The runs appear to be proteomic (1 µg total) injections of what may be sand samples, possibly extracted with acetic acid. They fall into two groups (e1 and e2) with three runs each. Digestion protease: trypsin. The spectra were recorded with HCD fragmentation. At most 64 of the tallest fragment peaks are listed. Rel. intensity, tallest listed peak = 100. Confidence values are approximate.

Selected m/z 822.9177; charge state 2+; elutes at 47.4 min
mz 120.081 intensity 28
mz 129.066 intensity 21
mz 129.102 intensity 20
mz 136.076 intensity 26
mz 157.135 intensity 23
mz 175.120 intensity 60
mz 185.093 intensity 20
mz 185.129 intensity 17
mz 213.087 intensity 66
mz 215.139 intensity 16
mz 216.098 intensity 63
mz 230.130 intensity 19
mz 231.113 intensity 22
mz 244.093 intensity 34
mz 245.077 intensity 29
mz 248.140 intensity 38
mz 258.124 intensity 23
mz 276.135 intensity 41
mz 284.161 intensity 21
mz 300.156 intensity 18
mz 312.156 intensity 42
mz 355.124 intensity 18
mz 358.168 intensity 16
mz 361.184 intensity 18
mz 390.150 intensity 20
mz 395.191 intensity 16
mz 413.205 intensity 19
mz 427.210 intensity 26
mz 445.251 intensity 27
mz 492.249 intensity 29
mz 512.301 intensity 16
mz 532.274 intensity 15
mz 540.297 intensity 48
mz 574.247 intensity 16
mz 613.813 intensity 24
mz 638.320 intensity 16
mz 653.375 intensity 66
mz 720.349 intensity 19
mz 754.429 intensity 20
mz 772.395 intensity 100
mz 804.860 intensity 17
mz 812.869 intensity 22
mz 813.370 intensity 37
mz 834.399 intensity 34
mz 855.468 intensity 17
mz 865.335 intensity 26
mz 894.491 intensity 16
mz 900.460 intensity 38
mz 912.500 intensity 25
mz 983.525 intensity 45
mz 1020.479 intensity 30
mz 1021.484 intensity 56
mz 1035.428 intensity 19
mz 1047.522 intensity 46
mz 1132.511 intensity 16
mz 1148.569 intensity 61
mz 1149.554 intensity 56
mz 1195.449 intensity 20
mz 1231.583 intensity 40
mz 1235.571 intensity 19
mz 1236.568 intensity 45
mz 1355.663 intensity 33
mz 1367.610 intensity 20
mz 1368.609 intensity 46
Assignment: AFAHLITTGAQDELAS
Certainty: firm
PTMs: none
Chemical formula: C72H113N19O25
Theoretical neutral mass: 1643.8155 Da
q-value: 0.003
Observed mass: 1643.821 Da
Peptide ends: one end was not made by the enzyme
Order not shown by the fragments: A1-H4, Q11-D12, L14-S16
Fragment ions:
mz,ion
427.210,b4
540.297,b5
653.375,b6
754.429,b7
855.468,b8
912.500,b9
983.525,b10
613.813,b12^2
1355.663,b13
894.491,b9-H2O
512.301,a5
120.081,imm(F)